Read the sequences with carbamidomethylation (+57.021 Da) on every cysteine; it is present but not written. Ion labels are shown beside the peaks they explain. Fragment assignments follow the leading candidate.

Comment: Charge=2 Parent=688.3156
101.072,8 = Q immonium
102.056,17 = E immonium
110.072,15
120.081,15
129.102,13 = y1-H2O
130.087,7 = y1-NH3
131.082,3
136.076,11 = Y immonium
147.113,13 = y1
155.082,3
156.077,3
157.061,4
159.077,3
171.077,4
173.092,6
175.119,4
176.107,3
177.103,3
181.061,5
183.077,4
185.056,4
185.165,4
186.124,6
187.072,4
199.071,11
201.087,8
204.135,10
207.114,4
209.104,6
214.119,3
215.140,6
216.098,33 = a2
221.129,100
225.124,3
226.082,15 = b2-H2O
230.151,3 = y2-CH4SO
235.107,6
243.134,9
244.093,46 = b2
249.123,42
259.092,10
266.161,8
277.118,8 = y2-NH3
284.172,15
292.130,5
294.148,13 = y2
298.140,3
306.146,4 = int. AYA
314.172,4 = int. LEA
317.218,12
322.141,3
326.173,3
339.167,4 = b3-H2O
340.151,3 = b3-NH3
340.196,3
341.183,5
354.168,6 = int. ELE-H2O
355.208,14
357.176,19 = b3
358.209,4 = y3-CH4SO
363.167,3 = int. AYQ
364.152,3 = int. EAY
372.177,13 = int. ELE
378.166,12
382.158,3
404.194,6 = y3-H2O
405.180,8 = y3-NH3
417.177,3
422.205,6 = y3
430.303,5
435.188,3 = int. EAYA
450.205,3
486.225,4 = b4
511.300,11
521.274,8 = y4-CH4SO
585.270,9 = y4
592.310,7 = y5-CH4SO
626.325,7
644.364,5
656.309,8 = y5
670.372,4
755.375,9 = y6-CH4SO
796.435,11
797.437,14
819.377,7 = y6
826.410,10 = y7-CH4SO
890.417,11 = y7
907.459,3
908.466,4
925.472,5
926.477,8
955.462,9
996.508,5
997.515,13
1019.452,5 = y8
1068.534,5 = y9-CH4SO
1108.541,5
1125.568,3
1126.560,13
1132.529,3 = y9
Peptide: NELEAYAYQM(ox)K, high, 99%
Error: +3.0 ppm | Share of listed intensity explained: 41% | Backbone bonds with an ion: 9 of 10 | Protein: Endoplasmic reticulum chaperone BiP homolog (hsp-4, P20163) | Protein's organism: Caenorhabditis elegans | Residues whose order the peaks leave open: N1-E2
Looks chimeric with: TFEAEGLDGVAHK, charge 2, m/z 687.34; its peaks: b2 at 249.123; y2 at 284.172; y3 at 355.208; b3 at 378.166; y5 at 511.300; y6 at 626.325; y8 at 796.435; y9 at 925.472; y10 at 996.508

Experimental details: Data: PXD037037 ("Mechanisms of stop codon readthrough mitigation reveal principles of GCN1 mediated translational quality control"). Species listed for the study: Caenorhabditis elegans and Homo sapiens. Proteins were digested with trypsin. The mass spectrometer used was Q Exactive HF, with HCD as the fragmentation method.